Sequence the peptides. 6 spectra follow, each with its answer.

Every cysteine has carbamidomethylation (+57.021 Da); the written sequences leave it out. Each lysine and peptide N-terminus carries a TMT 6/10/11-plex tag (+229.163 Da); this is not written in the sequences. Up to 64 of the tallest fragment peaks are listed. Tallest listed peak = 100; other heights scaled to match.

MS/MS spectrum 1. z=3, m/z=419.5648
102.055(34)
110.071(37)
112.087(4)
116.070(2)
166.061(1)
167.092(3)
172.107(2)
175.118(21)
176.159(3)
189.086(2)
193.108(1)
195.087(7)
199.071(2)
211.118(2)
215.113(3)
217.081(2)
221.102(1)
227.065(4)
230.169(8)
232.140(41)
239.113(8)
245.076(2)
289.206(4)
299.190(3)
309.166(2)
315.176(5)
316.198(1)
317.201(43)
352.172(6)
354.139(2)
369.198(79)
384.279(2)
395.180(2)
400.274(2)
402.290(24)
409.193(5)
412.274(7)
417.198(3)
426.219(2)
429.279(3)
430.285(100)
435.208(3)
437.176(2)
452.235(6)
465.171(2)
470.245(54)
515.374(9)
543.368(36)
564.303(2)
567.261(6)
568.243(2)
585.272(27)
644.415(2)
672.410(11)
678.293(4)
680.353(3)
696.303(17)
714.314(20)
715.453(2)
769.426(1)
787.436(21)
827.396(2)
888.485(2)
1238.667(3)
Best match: SLIEDTHGR, almost certain
PTMs: only the fixed ones; Intensity explained: 92%; Protein: Tubulin beta chain (NEMVEDRAFT_v1g196813, A7RGG3)
Fragment ions:
102.055(34) = imm(E)
110.071(37) = imm(H)
112.087(4) = imm(R-NH3)
116.070(2) = ?
166.061(1) = ?
167.092(3) = HG-CO internal
172.107(2) = ?
175.118(21) = y1
176.159(3) = ?
189.086(2) = DT-CO internal
193.108(1) = ?
195.087(7) = HG internal
199.071(2) = DT-H2O internal
211.118(2) = TH-CO internal
215.113(3) = y2-NH3
217.081(2) = DT internal
221.102(1) = TH-H2O internal
227.065(4) = ED-H2O internal
230.169(8) = intact tag
232.140(41) = y2
239.113(8) = TH internal
245.076(2) = ED internal
289.206(4) = a1
299.190(3) = ?
309.166(2) = ?
315.176(5) = ?
316.198(1) = ?
317.201(43) = b1
352.172(6) = y3-NH3
354.139(2) = DTH internal
369.198(79) = y3
384.279(2) = ?
395.180(2) = ?
400.274(2) = ?
402.290(24) = a2
409.193(5) = ?
412.274(7) = b2-H2O
417.198(3) = ?
426.219(2) = ?
429.279(3) = ?
430.285(100) = b2
435.208(3) = ?
437.176(2) = ?
452.235(6) = y4-H2O
465.171(2) = ?
470.245(54) = y4
515.374(9) = a3
543.368(36) = b3
564.303(2) = ?
567.261(6) = y5-H2O
568.243(2) = y5-NH3
585.272(27) = y5
644.415(2) = a4
672.410(11) = b4
678.293(4) = ?
680.353(3) = ?
696.303(17) = y6-H2O
714.314(20) = y6
715.453(2) = ?
769.426(1) = b5-H2O
787.436(21) = b5
827.396(2) = y7
888.485(2) = b6
1238.667(3) = ?

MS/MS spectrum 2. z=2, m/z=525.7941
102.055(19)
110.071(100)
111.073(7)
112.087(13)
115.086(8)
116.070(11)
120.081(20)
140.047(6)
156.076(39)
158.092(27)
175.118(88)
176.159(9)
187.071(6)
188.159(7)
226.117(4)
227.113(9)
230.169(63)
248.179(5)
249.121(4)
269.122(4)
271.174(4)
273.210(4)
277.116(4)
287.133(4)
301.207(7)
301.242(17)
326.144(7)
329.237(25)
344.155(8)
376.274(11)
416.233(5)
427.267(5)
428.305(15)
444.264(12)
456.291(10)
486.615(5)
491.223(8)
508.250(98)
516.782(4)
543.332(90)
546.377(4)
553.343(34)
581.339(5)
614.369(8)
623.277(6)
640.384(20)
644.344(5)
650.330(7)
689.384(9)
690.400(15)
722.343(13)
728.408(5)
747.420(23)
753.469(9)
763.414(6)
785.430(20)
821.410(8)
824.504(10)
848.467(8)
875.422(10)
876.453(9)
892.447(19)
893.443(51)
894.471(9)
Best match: VVDFGER, almost certain
PTMs: only the fixed ones; Intensity explained: 51%; Protein: Uncharacterized protein (NEMVEDRAFT_v1g86293, A7RLZ7)
Fragment ions:
102.055(19) = imm(E)
110.071(100) = ?
111.073(7) = ?
112.087(13) = imm(R-NH3)
115.086(8) = ?
116.070(11) = ?
120.081(20) = imm(F)
140.047(6) = ?
156.076(39) = ?
158.092(27) = y1-NH3
175.118(88) = y1
176.159(9) = ?
187.071(6) = GE internal
188.159(7) = ?
226.117(4) = ?
227.113(9) = ?
230.169(63) = intact tag
248.179(5) = ?
249.121(4) = ?
269.122(4) = ?
271.174(4) = ?
273.210(4) = ?
277.116(4) = ?
287.133(4) = y2-NH3
301.207(7) = ?
301.242(17) = a1
326.144(7) = ?
329.237(25) = b1
344.155(8) = y3-NH3
376.274(11) = ?
416.233(5) = ?
427.267(5) = ?
428.305(15) = b2
444.264(12) = ?
456.291(10) = ?
486.615(5) = ?
491.223(8) = y4-NH3
508.250(98) = y4
516.782(4) = prec-H2O(2+)
543.332(90) = b3
546.377(4) = ?
553.343(34) = ?
581.339(5) = ?
614.369(8) = ?
623.277(6) = y5
640.384(20) = ?
644.344(5) = ?
650.330(7) = ?
689.384(9) = ?
690.400(15) = b4
722.343(13) = y6
728.408(5) = ?
747.420(23) = b5
753.469(9) = ?
763.414(6) = ?
785.430(20) = ?
821.410(8) = ?
824.504(10) = ?
848.467(8) = ?
875.422(10) = ?
876.453(9) = ?
892.447(19) = ?
893.443(51) = ?
894.471(9) = ?

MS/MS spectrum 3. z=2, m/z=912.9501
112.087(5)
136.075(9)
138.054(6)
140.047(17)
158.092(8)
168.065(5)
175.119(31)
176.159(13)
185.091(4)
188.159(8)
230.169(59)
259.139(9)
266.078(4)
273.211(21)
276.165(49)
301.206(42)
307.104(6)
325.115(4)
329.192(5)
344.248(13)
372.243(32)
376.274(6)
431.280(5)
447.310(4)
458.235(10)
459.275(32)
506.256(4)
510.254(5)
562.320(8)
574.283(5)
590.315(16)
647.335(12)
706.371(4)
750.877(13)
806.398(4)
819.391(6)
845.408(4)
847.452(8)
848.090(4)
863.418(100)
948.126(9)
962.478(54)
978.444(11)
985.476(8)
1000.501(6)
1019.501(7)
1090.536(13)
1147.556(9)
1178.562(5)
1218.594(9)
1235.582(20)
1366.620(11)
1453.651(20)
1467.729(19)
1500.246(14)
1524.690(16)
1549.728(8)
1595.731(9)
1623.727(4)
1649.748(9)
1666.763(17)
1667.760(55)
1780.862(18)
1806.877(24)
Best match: AASMGSLDGAGATTETR, almost certain
PTMs: only the fixed ones; Intensity explained: 66%; Protein: Uncharacterized protein (NEMVEDRAFT_v1g206711, A7S4J9)
Fragment ions:
112.087(5) = imm(R-NH3)
136.075(9) = ?
138.054(6) = ?
140.047(17) = ?
158.092(8) = y1-NH3
168.065(5) = ?
175.119(31) = y1
176.159(13) = ?
185.091(4) = ?
188.159(8) = ?
230.169(59) = intact tag
259.139(9) = y2-NH3
266.078(4) = ?
273.211(21) = a1
276.165(49) = y2
301.206(42) = b1
307.104(6) = ?
325.115(4) = ?
329.192(5) = ?
344.248(13) = a2
372.243(32) = b2
376.274(6) = ?
431.280(5) = a3
447.310(4) = ?
458.235(10) = ?
459.275(32) = b3
506.256(4) = y4
510.254(5) = ?
562.320(8) = a4
574.283(5) = ?
590.315(16) = b4
647.335(12) = b5
706.371(4) = ?
750.877(13) = ?
806.398(4) = y8
819.391(6) = ?
845.408(4) = y9-H2O
847.452(8) = b7
848.090(4) = ?
863.418(100) = y9
948.126(9) = ?
962.478(54) = b8
978.444(11) = y10
985.476(8) = ?
1000.501(6) = ?
1019.501(7) = b9
1090.536(13) = b10
1147.556(9) = b11
1178.562(5) = y12
1218.594(9) = b12
1235.582(20) = y13
1366.620(11) = y14
1453.651(20) = y15
1467.729(19) = ?
1500.246(14) = ?
1524.690(16) = y16
1549.728(8) = b15
1595.731(9) = ?
1623.727(4) = ?
1649.748(9) = ?
1666.763(17) = ?
1667.760(55) = ?
1780.862(18) = ?
1806.877(24) = ?

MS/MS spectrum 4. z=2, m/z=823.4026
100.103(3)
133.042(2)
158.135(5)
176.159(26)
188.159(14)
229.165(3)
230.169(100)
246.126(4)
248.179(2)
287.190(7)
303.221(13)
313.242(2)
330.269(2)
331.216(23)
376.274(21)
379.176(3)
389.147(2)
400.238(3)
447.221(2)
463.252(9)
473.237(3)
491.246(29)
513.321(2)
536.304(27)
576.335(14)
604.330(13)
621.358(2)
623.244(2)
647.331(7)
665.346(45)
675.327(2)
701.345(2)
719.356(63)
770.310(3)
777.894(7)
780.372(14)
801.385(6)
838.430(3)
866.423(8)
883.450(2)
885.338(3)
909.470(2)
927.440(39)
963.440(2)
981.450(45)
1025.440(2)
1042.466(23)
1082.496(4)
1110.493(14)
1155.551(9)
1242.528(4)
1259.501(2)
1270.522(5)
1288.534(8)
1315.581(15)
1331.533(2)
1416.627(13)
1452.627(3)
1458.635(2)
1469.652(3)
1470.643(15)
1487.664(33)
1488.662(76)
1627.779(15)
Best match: TCIDFDECK, almost certain
PTMs: only the fixed ones; Intensity explained: 67%; Protein: EGF-like domain-containing protein (NEMVEDRAFT_v1g80370, A7RGE4)
Fragment ions:
100.103(3) = ?
133.042(2) = imm(C(cam))
158.135(5) = ?
176.159(26) = ?
188.159(14) = ?
229.165(3) = ?
230.169(100) = intact tag
246.126(4) = ?
248.179(2) = ?
287.190(7) = ?
303.221(13) = a1
313.242(2) = ?
330.269(2) = ?
331.216(23) = b1
376.274(21) = y1
379.176(3) = ?
389.147(2) = CID internal
400.238(3) = ?
447.221(2) = ?
463.252(9) = a2
473.237(3) = b2-H2O
491.246(29) = b2
513.321(2) = ?
536.304(27) = y2
576.335(14) = a3
604.330(13) = b3
621.358(2) = ?
623.244(2) = ?
647.331(7) = y3-H2O
665.346(45) = y3
675.327(2) = ?
701.345(2) = b4-H2O
719.356(63) = b4
770.310(3) = ?
777.894(7) = ?
780.372(14) = y4
801.385(6) = ?
838.430(3) = a5
866.423(8) = b5
883.450(2) = ?
885.338(3) = ?
909.470(2) = ?
927.440(39) = y5
963.440(2) = b6-H2O
981.450(45) = b6
1025.440(2) = y6-NH3
1042.466(23) = y6
1082.496(4) = a7
1110.493(14) = b7
1155.551(9) = y7
1242.528(4) = a8
1259.501(2) = ?
1270.522(5) = b8
1288.534(8) = ?
1315.581(15) = y8
1331.533(2) = ?
1416.627(13) = ?
1452.627(3) = ?
1458.635(2) = ?
1469.652(3) = ?
1470.643(15) = ?
1487.664(33) = ?
1488.662(76) = ?
1627.779(15) = ?

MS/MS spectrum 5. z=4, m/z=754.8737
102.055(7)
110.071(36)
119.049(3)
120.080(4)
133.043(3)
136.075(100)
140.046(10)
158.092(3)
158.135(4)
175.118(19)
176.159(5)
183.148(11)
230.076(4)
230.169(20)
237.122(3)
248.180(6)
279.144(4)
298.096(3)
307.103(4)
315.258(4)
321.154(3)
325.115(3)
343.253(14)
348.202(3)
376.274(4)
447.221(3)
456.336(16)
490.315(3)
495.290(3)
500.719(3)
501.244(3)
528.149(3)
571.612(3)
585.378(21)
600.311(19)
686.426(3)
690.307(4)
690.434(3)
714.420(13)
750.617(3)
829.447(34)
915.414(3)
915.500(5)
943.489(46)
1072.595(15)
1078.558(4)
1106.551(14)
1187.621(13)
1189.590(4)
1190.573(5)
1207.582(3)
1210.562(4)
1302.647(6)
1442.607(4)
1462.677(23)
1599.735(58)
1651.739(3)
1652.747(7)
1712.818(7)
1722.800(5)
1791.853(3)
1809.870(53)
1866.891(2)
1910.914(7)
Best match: ILEEDNYTPIHCDDKDVYYR, almost certain
PTMs: only the fixed ones; Intensity explained: 85%; Protein: Exocyst complex subunit EXOC6/Sec15 C-terminal domain-containing protein (NEMVEDRAFT_v1g27328, A7S8C9)
Fragment ions:
102.055(7) = imm(E)
110.071(36) = imm(H)
119.049(3) = ?
120.080(4) = ?
133.043(3) = imm(C(cam))
136.075(100) = imm(Y)
140.046(10) = ?
158.092(3) = y1-NH3
158.135(4) = ?
175.118(19) = y1
176.159(5) = ?
183.148(11) = ?
230.076(4) = DN internal
230.169(20) = intact tag
237.122(3) = ?
248.180(6) = ?
279.144(4) = ?
298.096(3) = HC internal
307.103(4) = ?
315.258(4) = a1
321.154(3) = y2-NH3
325.115(3) = ?
343.253(14) = b1
348.202(3) = PIH internal
376.274(4) = ?
447.221(3) = ?
456.336(16) = b2
490.315(3) = ?
495.290(3) = ?
500.719(3) = ?
501.244(3) = y3
528.149(3) = HCDD internal
571.612(3) = y11(3+)
585.378(21) = b3
600.311(19) = y4
686.426(3) = a4
690.307(4) = ?
690.434(3) = ?
714.420(13) = b4
750.617(3) = prec-NH3(4+)
829.447(34) = b5
915.414(3) = ?
915.500(5) = a6
943.489(46) = b6
1072.595(15) = y6
1078.558(4) = a7
1106.551(14) = b7
1187.621(13) = y7
1189.590(4) = b8-H2O
1190.573(5) = b8-NH3
1207.582(3) = ?
1210.562(4) = ?
1302.647(6) = y8
1442.607(4) = ?
1462.677(23) = y9
1599.735(58) = y10
1651.739(3) = ?
1652.747(7) = ?
1712.818(7) = y11
1722.800(5) = ?
1791.853(3) = y12-H2O
1809.870(53) = y12
1866.891(2) = ?
1910.914(7) = y13

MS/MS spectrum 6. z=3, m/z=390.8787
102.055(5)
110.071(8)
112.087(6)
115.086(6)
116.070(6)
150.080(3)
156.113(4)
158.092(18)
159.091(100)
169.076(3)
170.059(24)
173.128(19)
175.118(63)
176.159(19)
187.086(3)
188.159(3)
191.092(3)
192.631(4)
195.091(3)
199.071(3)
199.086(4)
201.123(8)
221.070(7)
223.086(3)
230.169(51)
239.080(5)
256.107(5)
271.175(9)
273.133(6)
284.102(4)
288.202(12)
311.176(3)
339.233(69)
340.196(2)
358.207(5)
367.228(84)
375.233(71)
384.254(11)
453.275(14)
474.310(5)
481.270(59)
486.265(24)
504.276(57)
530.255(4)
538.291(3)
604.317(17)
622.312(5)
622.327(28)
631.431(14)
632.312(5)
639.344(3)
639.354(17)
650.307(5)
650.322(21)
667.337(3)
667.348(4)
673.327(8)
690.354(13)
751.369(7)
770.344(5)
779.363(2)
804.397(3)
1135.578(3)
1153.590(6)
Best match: HNWESLR, almost certain
PTMs: only the fixed ones; Intensity explained: 75%; Protein: thioredoxin-disulfide reductase (NADPH) (NEMVEDRAFT_v1g188544, A7SDH7)
Fragment ions:
102.055(5) = imm(E)
110.071(8) = imm(H)
112.087(6) = imm(R-NH3)
115.086(6) = ?
116.070(6) = ?
150.080(3) = ?
156.113(4) = ?
158.092(18) = y1-NH3
159.091(100) = imm(W)
169.076(3) = ?
170.059(24) = ?
173.128(19) = SL-CO internal
175.118(63) = y1
176.159(19) = ?
187.086(3) = ?
188.159(3) = ?
191.092(3) = ?
192.631(4) = ?
195.091(3) = ?
199.071(3) = ?
199.086(4) = ?
201.123(8) = SL internal
221.070(7) = ?
223.086(3) = ?
230.169(51) = intact tag
239.080(5) = ?
256.107(5) = ?
271.175(9) = y2-NH3
273.133(6) = ?
284.102(4) = ?
288.202(12) = y2
311.176(3) = ?
339.233(69) = a1
340.196(2) = ?
358.207(5) = y3-NH3
367.228(84) = b1
375.233(71) = y3
384.254(11) = ?
453.275(14) = a2
474.310(5) = ?
481.270(59) = b2
486.265(24) = y4-H2O
504.276(57) = y4
530.255(4) = ?
538.291(3) = ?
604.317(17) = ?
622.312(5) = ?
622.327(28) = ?
631.431(14) = ?
632.312(5) = ?
639.344(3) = ?
639.354(17) = a3
650.307(5) = ?
650.322(21) = b3-NH3
667.337(3) = ?
667.348(4) = b3
673.327(8) = y5-NH3
690.354(13) = y5
751.369(7) = ?
770.344(5) = ?
779.363(2) = b4-NH3
804.397(3) = y6
1135.578(3) = ?
1153.590(6) = ?

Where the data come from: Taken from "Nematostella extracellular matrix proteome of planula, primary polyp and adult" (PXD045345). Sample source (organism): Nematostella vectensis. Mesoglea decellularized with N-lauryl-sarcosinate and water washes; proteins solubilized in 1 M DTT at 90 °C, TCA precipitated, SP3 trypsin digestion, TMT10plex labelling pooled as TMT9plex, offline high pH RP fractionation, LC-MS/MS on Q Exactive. Proteins were digested with trypsin. The mass spectrometer was Q Exactive.